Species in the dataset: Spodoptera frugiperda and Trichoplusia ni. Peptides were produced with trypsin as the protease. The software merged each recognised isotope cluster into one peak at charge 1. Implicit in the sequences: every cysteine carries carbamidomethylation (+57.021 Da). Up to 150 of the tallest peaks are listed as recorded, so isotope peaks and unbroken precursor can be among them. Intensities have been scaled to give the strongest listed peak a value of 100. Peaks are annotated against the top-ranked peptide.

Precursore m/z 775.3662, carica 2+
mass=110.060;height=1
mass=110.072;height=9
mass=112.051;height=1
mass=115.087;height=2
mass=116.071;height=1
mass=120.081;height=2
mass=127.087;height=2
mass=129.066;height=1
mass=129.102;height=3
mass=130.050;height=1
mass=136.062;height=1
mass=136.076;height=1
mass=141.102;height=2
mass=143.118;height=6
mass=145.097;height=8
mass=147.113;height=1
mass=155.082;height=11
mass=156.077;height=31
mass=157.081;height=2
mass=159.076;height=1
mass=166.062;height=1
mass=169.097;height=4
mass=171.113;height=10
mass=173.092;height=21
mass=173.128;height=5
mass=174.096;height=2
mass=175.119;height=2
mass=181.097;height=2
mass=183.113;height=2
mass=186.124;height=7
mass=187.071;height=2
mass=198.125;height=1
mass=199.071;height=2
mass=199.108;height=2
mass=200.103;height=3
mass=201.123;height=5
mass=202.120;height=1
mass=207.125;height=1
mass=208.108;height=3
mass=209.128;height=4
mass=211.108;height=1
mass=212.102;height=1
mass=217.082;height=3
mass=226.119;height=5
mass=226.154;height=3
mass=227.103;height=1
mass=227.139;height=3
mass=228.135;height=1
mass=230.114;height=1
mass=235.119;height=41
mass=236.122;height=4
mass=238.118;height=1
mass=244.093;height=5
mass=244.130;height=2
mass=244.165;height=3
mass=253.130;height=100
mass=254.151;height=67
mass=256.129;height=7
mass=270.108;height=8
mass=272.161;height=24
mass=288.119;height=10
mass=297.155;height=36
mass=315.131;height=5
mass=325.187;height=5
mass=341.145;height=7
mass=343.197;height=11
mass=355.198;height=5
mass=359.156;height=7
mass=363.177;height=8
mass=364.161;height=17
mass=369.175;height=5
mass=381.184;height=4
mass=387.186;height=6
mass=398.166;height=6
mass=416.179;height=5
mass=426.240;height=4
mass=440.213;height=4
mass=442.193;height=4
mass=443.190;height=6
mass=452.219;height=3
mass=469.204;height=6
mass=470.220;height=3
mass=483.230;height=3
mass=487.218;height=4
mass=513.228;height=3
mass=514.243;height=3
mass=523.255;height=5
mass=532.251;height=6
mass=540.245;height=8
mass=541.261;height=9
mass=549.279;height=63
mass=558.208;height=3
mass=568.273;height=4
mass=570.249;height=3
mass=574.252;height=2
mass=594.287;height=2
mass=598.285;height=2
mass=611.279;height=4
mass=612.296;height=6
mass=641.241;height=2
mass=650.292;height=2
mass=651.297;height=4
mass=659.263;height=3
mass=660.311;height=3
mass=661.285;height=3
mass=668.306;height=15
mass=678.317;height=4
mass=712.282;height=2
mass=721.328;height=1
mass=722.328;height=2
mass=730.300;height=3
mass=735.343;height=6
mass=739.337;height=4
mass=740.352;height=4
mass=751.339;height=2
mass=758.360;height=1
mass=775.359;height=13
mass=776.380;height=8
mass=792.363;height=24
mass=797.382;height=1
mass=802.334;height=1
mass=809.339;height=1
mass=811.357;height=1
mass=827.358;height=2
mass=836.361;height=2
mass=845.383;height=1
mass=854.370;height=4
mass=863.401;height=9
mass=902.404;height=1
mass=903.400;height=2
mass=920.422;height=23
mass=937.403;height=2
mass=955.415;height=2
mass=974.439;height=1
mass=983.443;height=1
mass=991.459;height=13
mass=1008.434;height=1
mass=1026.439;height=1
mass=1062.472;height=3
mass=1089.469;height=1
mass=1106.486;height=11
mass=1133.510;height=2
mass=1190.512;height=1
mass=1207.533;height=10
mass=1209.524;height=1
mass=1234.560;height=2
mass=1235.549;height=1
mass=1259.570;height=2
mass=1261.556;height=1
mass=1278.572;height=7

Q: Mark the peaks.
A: 110.072 (immonium H), 129.066 (AG internal), 141.102 (PA-CO internal), 143.118 (VA-CO internal), 145.097 (a2), 155.082 (b2-H2O), 156.077 (y1), 157.081 (y1 M+1), 159.076 (DA-CO internal), 169.097 (PA internal), 171.113 (VA internal), 173.092 (b2), 173.128 (TV-CO internal), 174.096 (b2 M+1), 183.113 (TV-H2O internal), 187.071 (DA internal), 198.125 (QP-CO internal), 199.071 (TD-H2O internal), 199.108 (EP-CO internal), 200.103 (AQ internal), 201.123 (TV internal), 217.082 (TD internal), 226.119 (QP internal), 227.103 (EP internal), 235.119 (y2-H2O), 236.122 (y2-H2O M+1), 244.093 (DAG internal), 244.165 (a3), 253.130 (y2), 254.151 (b3-H2O), 270.108 (ATD-H2O internal), 272.161 (b3), 288.119 (ATD internal), 297.155 (PAQ internal), 315.131 (DAGA internal), 325.187 (b4-H2O), 341.145 (GGEP internal), 343.197 (b4), 359.156 (ATDA internal), 363.177 (y3-H2O), 364.161 (y3-NH3), 381.184 (y3), 387.186 (VATD internal), 426.240 (b5-H2O), 532.251 (y5-NH3), 541.261 (b6-H2O), 549.279 (y5), 612.296 (b7-H2O), 660.311 (y6-H2O), 678.317 (y6), 735.343 (y7), 740.352 (b9-H2O), 792.363 (y8), 797.382 (b10-H2O), 845.383 (y9-H2O), 863.401 (y9), 902.404 (y10-H2O), 903.400 (y10-NH3), 920.422 (y10), 974.439 (y11-NH3), 983.443 (b12-H2O), 991.459 (y11), 1089.469 (y12-NH3), 1106.486 (y12), 1190.512 (y13-NH3), 1207.533 (y13), 1278.572 (y14)

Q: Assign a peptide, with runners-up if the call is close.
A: ATVATDAGAGGEPAQPH
ID confidence: 0.99

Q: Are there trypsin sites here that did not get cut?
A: None present.

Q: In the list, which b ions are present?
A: b2, b3 and b4.